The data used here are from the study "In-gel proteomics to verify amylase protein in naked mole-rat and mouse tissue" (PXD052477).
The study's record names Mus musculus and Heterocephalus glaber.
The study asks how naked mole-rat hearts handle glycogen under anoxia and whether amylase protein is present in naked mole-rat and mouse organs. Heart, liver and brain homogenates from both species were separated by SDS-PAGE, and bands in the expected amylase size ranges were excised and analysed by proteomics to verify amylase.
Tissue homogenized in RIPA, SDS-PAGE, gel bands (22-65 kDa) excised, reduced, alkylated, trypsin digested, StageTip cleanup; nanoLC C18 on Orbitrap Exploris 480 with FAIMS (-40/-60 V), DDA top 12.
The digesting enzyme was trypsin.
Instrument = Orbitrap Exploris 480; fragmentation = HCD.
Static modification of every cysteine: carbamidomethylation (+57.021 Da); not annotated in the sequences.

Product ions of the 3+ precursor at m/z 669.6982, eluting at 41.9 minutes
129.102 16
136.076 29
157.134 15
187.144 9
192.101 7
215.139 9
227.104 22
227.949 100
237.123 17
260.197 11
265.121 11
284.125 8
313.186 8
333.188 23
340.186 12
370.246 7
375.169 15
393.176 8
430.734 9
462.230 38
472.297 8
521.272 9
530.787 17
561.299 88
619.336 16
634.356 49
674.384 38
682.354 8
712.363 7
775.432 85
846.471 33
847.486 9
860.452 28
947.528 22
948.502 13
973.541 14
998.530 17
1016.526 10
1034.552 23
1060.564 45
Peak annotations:
| m/z | ion |
|---|---|
| 333.19 | y3 |
| 462.23 | y4 |
| 561.30 | y5 |
| 674.38 | y6 |
| 775.43 | y7 |
| 846.47 | y8 |
| 947.53 | y9 |
| 1034.55 | y10 |
| 265.12 | b2 |
| 393.18 | b3 |
| 521.27 | b4 |
| 634.36 | b5 |
| 860.45 | b7 |
| 430.73 | b7++ |
| 973.54 | b8 |
| 1060.56 | b9 |
| 530.79 | b9++ |
| 1016.53 | y10-H2O |
| 375.17 | b3-H2O |
| 237.12 | a2 |
| 187.14 | internal TL-CO |
| 215.14 | internal TL |
| 227.10 | internal PQ[Deamidated] |
| 340.19 | internal IPQ[Deamidated] |
| 370.25 | internal QKI |
| 136.08 | immonium Y |
Best candidate: YTQKIPQ[Deamidated]ISTATLVEASR, probability 95%
Calculated monoisotopic mass: 2006.0684 Da; Bonds covered: 13 of 17; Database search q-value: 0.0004; Stretches of unproven order: Y1-T2, P6-Q7, A16-R18